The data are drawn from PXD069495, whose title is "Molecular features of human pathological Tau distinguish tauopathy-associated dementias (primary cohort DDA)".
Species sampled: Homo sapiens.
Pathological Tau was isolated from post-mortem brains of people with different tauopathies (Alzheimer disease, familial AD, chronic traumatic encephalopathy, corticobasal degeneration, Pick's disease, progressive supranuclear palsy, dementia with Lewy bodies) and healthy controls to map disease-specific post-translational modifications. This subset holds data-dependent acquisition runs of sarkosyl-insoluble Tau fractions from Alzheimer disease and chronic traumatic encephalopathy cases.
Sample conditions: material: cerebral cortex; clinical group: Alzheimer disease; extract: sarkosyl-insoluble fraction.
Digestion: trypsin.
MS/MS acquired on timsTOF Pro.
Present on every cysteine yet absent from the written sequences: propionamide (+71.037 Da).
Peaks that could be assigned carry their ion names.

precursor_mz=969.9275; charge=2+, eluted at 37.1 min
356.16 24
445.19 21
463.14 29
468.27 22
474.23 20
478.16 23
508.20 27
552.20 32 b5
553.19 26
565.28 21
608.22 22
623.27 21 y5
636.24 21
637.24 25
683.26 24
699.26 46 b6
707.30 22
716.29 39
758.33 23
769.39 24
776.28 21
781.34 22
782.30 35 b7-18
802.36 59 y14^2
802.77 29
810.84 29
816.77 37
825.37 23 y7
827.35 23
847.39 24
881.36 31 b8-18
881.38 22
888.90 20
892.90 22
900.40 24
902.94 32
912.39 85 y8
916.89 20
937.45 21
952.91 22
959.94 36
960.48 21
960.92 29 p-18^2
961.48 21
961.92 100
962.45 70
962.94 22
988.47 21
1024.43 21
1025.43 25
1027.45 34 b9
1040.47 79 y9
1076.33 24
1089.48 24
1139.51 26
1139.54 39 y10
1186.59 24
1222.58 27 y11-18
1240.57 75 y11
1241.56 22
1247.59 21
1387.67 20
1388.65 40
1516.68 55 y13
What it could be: {"YGDSEFTVQSTTGHCVH": "almost certain"}
PTMs: only the fixed ones
Precursor error: +9.8 ppm
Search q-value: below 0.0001
From protein: Heterogeneous nuclear ribonucleoprotein F (HNRNPF, P52597)
Protein positions: 276-292
Precursor neutral mass: 1937.840 Da
Specificity: one end was not made by the enzyme
Order not fixed by the main ion series: Y1-D3, G13-H17